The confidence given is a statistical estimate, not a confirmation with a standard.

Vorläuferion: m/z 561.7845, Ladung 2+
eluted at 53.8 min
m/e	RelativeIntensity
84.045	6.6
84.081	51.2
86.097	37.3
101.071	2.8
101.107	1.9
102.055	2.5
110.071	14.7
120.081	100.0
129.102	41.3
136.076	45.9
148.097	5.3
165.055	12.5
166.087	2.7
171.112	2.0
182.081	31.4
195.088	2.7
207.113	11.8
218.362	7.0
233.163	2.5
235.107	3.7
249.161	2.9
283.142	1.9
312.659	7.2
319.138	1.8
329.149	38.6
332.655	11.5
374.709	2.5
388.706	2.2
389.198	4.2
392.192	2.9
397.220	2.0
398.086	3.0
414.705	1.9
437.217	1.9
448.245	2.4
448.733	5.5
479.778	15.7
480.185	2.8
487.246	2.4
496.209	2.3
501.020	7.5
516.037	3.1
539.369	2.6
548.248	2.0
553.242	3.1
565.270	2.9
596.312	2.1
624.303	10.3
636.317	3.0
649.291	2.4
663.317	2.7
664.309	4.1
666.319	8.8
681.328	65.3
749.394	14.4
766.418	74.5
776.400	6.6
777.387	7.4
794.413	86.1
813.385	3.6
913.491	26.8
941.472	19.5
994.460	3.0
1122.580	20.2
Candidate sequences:
* KTQEHGLFY [0.99]
Elemental formula: C52H75N13O15
Precursor error: +3.5 ppm
Share of listed intensity explained: 77%
Cleavages seen: 6 of 8
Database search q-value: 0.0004
Protein match: Angiomotin-like protein 1 (AMOTL1, Q8IY63)
Organism: Homo sapiens
Neutral mass: 1121.554 Da
Residues the ladder does not order: T2-E4
Identified fragments:
84.05  immonium E-H2O
84.08  immonium K-NH3
86.10  immonium L/I
101.07  immonium Q
101.11  a1
102.06  immonium E
110.07  immonium H
120.08  immonium F
136.08  immonium Y
171.11  GL internal
182.08  y1
195.09  HG internal
312.66  b5(2+)
329.15  y2
332.66  b6-NH3(2+)
388.71  b7-H2O(2+)
389.20  b7-NH3(2+)
487.25  b4
596.31  a5
624.30  b5
636.32  y5
663.32  b6-H2O
664.31  b6-NH3
681.33  b6
766.42  a7
776.40  b7-H2O
777.39  b7-NH3
794.41  b7
913.49  a8
941.47  b8
994.46  y8

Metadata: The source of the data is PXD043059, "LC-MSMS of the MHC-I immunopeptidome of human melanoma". The sample was sourced from Homo sapiens. Recorded for this sample: extract: MHC class I immunoprecipitated peptides. Protease treatment was omitted before the peptides were measured. For these measurements the instrument was orbitrap.